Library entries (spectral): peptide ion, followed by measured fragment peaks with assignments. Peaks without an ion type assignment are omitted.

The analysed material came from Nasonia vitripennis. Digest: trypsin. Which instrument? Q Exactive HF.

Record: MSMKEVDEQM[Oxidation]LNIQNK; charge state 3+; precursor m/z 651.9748
- 147.112 (4231) (y1)
- 191.084 (2394) (a2)
- 219.078 (2758) (b2)
- 261.155 (5931) (y2)
- 371.200 (2508) (y3-18)
- 372.187 (3404) (y3-17)
- 389.215 (4638) (y3)
- 502.295 (3956) (y4)
- 539.730 (1891) (b9^2)
- 599.304 (1963) (y5-17)
- 607.254 (1031) (b5)
- 616.342 (10000) (y5)
- 630.639 (2524) (prec-64^3)
- 706.326 (3250) (b6)
- 729.436 (7359) (y6)
- 821.349 (2734) (b7)
- 876.464 (5535) (y7)
- 903.415 (974) (y15-17^2)
- 950.388 (1888) (b8)
- 1078.450 (2078) (b9)
Estimated probability: 0.99

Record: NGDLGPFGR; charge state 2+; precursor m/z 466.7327
- 70.066 (1237) (immonium P)
- 86.097 (10000) (immonium L/I)
- 87.056 (1410) (a1)
- 88.040 (2014) (immonium D)
- 120.081 (995) (immonium F)
- 143.118 (753) (internal LG-28)
- 144.077 (587) (a2)
- 155.045 (324) (b2-17)
- 171.113 (435) (internal LG)
- 172.071 (2334) (b2)
- 175.119 (1456) (y1)
- 232.140 (349) (y2)
- 238.634 (390) (y4^2)
- 270.072 (553) (b3-17)
- 287.098 (1711) (b3)
- 476.260 (1716) (y4)
- 533.279 (4355) (y5)
- 646.364 (1342) (y6)
- 761.391 (429) (y7)
Estimated probability: 0.99

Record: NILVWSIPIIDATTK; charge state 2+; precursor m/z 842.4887
- 129.102 (1587) (y1-18)
- 147.113 (606) (y1)
- 159.091 (941) (immonium W)
- 173.128 (296) (internal SI-28)
- 183.112 (690) (internal SI-18)
- 183.148 (565) (internal IP-28)
- 185.165 (646) (internal LV-28)
- 200.139 (7036) (a2)
- 201.125 (645) (internal SI)
- 211.143 (505) (internal IP)
- 213.159 (598) (internal LV)
- 227.175 (383) (internal IL)
- 228.134 (8789) (b2)
- 229.117 (295) (internal ID)
- 286.153 (298) (internal VW)
- 313.223 (967) (a3)
- 323.206 (374) (b3-18)
- 324.189 (290) (b3-17)
- 324.227 (375) (internal IPI)
- 341.218 (10000) (b3)
- 349.206 (391) (y3)
- 420.244 (1252) (y4)
- 439.256 (970) (internal PIID)
- 440.287 (2407) (b4)
- 510.295 (622) (internal PIIDA)
- 535.272 (1205) (y5)
- 626.366 (498) (b5)
- 648.355 (996) (y6)
- 696.373 (338) (b6-17)
- 713.398 (616) (b6)
- 808.464 (334) (b7-18)
- 840.479 (426) (y8-18)
- 858.492 (9917) (y8)
- 971.579 (1526) (y9)
- 1058.608 (3892) (y10)
- 1226.669 (381) (y11-18)
- 1244.689 (6372) (y11)
- 1343.757 (2341) (y12)
- 1456.840 (1088) (y13)
Estimated probability: 0.99

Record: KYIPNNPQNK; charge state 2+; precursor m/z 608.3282
- 84.081 (6060) (immonium K-17)
- 101.108 (833) (a1)
- 129.102 (10000) (y1-18)
- 147.113 (1329) (y1)
- 261.155 (981) (y2)
- 292.164 (851) (b2)
- 387.236 (2581) (b3-18)
- 405.248 (2822) (b3)
- 486.263 (1057) (y4)
- 599.811 (1163) (prec-17^2)
- 811.402 (9097) (y7)
- 924.482 (1353) (y8)
Estimated probability: 0.99

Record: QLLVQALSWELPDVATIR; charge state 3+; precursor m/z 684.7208
- 159.091 (3235) (immonium W)
- 173.128 (472) (internal LS-28)
- 175.118 (1324) (y1)
- 183.114 (341) (internal LS-18)
- 185.164 (1203) (internal LV-28)
- 187.144 (689) (internal TI-28)
- 197.128 (914) (internal TI-18)
- 199.180 (925) (internal LL-28)
- 201.123 (702) (internal LS)
- 213.086 (757) (internal PD)
- 213.160 (1473) (internal LV)
- 215.139 (656) (internal TI)
- 227.175 (705) (internal LL)
- 242.150 (538) (b2)
- 246.123 (408) (internal SW-28)
- 274.118 (919) (internal SW)
- 299.171 (482) (internal VQA)
- 316.128 (448) (internal WE)
- 326.244 (936) (internal LLV)
- 355.233 (544) (b3)
- 386.220 (1750) (y7^2)
- 460.287 (601) (y4)
- 559.355 (2747) (y5)
- 582.357 (429) (b5)
- 636.379 (732) (b6-17)
- 653.402 (963) (b6)
- 674.386 (1190) (y6)
- 766.479 (396) (b7)
- 771.434 (10000) (y7)
- 835.512 (737) (b8-18)
- 836.494 (521) (b8-17)
- 884.517 (1868) (y8)
- 1013.567 (1479) (y9)
- 1199.644 (420) (y10)
Estimated probability: 0.99